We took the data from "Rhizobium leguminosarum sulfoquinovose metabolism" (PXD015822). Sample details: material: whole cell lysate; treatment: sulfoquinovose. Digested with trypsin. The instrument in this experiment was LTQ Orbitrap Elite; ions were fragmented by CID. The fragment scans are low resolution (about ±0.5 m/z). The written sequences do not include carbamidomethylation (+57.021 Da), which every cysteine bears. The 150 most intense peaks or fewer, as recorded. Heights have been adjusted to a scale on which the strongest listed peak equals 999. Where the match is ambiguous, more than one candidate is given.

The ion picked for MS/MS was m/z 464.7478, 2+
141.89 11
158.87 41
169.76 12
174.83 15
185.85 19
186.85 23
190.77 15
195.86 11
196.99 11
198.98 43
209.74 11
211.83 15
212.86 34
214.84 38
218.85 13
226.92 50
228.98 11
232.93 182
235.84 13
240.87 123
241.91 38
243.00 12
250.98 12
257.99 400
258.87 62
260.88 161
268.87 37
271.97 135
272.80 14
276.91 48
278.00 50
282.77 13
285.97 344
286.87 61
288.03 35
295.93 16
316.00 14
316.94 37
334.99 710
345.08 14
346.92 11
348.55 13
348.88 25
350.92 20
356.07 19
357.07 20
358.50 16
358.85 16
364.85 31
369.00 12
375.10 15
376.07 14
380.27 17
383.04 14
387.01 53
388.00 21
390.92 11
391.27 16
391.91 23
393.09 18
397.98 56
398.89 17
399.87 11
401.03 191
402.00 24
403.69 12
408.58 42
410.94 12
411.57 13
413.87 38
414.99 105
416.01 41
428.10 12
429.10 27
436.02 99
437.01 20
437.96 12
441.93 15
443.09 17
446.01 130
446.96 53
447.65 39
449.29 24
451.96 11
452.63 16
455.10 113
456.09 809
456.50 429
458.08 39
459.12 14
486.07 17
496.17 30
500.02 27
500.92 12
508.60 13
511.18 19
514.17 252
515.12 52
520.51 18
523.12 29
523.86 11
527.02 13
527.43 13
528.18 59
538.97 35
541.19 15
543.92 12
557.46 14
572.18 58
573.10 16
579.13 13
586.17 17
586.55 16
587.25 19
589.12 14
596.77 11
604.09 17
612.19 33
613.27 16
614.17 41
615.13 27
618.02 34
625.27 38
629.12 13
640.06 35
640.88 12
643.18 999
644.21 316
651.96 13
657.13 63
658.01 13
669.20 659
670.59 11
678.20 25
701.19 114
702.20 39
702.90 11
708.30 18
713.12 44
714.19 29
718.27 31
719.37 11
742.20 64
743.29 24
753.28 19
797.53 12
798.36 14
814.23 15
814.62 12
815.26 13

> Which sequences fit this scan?
1. WVEIEPR - 99%

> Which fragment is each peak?
y5+ = 643.18, precursor-NH3++ = 456.50, a2+ = 257.99, b2+ = 285.97, y5+ isotope = 644.21, y4+ = 514.17, y3+ = 401.03, y2+ = 271.97, b3+ = 414.99, y6+ = 742.20, b5+ = 657.13, b4+ = 528.18, a3+ = 387.01, y4+ isotope = 515.12, b3+ isotope = 416.01, y4-H2O+ = 496.17, y3+ isotope = 402.00, y6+ isotope = 743.29, b5+ isotope = 658.01

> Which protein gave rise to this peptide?
Oxidoreductase (A4A59_11470, A0A154IQ19, Rhizobium leguminosarum), residues 379 to 385 (shared; other genes: 2).

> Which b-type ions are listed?
b2, b3, b4 and b5.

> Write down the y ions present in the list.
y2, y3, y4, y5 and y6.

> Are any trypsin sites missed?
No site was missed.